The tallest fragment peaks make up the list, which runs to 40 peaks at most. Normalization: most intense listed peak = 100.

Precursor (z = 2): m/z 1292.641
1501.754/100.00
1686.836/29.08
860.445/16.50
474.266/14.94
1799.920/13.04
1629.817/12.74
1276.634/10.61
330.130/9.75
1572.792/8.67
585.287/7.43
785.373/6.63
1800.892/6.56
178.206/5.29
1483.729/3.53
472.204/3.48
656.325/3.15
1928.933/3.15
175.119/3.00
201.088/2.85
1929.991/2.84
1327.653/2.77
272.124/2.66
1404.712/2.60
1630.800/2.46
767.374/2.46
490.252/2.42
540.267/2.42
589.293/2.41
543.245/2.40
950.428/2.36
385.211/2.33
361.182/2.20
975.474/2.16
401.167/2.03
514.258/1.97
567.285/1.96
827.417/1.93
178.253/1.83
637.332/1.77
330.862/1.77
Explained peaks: y1+ = 175.119, int. AE = 201.088, int. EAA = 272.124, int. AEE = 330.130, y3+ = 361.182, int. AAEL = 385.211, int. AEEA = 401.167, y4+ = 474.266, b5+ = 514.258, b6-H2O+ = 567.285, b6+ = 585.287, y5+ = 589.293, b7+ = 656.325, b8+ = 785.373, y8+ = 860.445, y9+ = 975.474, y12+ = 1276.634, y14+ = 1404.712, y15-H2O+ = 1483.729, y15+ = 1501.754, y16+ = 1572.792, y17+ = 1629.817, y18+ = 1686.836, y19+ = 1799.920, y20+ = 1928.933
Match: LAEEAAAELGGAPGASLTDSLADLADR
How sure: 99%
Mods: none; Calculated monoisotopic mass: 2583.2664 Da; Intensity explained: 86%; Backbone bonds with an ion: 16 of 26; Protein: Laminin subunit gamma-1 (LOC113499965, A0A7E5W6Z5); Position in protein: 1091-1117; Protein's organism: Trichoplusia ni; Residues whose order the peaks leave open: L1-A5, G14-A15, S16-T18, S20-A22, A25-D26

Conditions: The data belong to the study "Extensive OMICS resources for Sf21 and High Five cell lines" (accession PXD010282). The study covers Spodoptera frugiperda and Trichoplusia ni. Sample conditions: strain: High Five; material: cells; extract: tryptic peptides, high pH reversed-phase prefractionated; method: MaxQuant Andromeda peak list, HCD FTMS. Digestion: trypsin. The software merged each recognised isotope cluster into one peak at charge 1.